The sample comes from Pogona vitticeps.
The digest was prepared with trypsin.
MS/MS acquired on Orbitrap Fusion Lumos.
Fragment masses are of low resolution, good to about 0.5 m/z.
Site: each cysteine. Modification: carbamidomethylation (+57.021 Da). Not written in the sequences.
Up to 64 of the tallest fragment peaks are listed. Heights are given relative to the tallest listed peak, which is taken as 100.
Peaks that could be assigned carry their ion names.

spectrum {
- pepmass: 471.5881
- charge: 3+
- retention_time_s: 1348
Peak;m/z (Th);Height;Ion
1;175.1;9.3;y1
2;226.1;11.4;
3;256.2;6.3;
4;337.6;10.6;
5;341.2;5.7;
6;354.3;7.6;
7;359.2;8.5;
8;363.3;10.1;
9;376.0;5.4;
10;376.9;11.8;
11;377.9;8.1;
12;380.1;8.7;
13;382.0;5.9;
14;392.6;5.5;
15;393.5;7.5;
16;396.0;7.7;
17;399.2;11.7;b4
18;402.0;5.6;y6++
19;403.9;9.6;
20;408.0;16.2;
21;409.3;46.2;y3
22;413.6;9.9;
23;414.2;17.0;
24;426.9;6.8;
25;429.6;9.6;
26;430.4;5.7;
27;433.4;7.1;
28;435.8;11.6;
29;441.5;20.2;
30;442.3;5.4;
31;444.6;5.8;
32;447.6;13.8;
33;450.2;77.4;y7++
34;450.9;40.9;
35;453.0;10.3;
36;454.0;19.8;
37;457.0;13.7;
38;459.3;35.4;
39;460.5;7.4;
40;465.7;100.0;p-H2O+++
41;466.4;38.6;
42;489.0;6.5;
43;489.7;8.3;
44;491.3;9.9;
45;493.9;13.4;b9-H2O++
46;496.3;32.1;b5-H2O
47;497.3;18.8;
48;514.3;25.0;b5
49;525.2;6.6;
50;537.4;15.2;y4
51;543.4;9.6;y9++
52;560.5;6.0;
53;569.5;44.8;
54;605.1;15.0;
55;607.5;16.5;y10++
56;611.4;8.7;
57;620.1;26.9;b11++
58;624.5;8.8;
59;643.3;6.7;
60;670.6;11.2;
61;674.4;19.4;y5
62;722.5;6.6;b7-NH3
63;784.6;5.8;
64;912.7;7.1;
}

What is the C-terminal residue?
That is arginine (R).

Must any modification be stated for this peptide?
No reportable modification.

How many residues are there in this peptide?
12 residues.

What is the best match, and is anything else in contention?
QAKADPQHKPHR [99%]

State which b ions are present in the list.
b4, b5 and b11.

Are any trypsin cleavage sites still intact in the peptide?
Uncut after K3; total 1.

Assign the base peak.
The peak at m/z 465.7 is assigned to p-H2O+++, which represents the whole peptide after loss of water.

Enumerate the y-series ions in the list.
y1, y3, y4, y5, y6, y7, y9 and y10.